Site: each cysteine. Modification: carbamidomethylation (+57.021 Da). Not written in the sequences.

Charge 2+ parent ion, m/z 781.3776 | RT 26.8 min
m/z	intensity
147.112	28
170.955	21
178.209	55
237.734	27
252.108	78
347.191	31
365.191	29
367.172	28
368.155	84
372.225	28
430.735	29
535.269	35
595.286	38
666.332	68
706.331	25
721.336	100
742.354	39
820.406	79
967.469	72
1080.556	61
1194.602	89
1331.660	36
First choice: TQ[Deamidated]HNLFVGESTAEK, very likely
Formula: C67H104N18O25 | Calculated mass: 1560.7420 Da | Error: -0.9 ppm | Intensity explained: 80% | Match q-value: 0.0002 | Protein match: Cell shape-determining protein MreB (mreB, A5FJX8) | Protein's organism: Flavobacterium johnsoniae | Measured neutral mass: 1560.741 Da
Ions assigned: 721.336 y7 | 1194.602 y11 | 368.155 b3 | 820.406 y8 | 252.108 int. HN | 967.469 y9 | 666.332 y12 2+ | 1080.556 y10 | 742.354 b6 | 595.286 b5 | 1331.660 y12 | 535.269 y5 | 347.191 y3 | 365.191 int. HNL | 147.112 y1

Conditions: Origin (species): Flavobacterium johnsoniae UW101. Cells fractionated into membrane, soluble and culture fluid; SDS-PAGE, 12 gel bands excised, in-gel trypsin digestion; label-free LC-MS/MS on Orbitrap Fusion Lumos. Experimental condition: strain: UW101; extract: SDS-PAGE gel bands, trypsin digest. Digestion of the proteins employed trypsin. Note that the instrument was Orbitrap Fusion Lumos.